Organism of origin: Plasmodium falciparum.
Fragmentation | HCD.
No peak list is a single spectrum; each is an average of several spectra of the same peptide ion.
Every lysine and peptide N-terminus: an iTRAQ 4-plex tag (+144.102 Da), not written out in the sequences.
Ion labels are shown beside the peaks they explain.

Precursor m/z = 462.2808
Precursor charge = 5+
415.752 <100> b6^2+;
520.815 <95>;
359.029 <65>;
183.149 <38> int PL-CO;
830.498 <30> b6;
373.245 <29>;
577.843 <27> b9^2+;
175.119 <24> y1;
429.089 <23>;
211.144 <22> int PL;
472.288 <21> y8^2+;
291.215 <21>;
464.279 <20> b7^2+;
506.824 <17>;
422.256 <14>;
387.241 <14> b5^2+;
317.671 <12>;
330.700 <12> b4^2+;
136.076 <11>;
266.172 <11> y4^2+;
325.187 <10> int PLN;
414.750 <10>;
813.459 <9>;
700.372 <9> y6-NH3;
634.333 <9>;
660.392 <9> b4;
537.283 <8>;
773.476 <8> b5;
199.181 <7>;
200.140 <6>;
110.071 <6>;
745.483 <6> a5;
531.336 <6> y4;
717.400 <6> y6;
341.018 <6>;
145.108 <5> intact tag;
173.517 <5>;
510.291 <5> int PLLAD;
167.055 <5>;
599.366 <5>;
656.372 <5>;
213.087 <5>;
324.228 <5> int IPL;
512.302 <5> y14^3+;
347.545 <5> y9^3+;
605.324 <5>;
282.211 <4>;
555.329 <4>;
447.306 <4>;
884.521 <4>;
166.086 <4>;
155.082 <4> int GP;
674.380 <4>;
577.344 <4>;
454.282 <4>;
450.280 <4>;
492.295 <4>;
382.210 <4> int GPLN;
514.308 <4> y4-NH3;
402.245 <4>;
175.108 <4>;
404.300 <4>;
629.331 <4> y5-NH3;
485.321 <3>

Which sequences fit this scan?
KEGGLGPLNIPLLADVTRR
Assignment confidence: confident

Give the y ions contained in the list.
y1, y4, y6, y8, y9 and y14.

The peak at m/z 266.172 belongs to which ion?
The ion y4^2+ gives the peak at m/z 266.172; it corresponds to the last 4 residues (VTRR), charge 2+.

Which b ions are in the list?
b4, b5, b6, b7 and b9.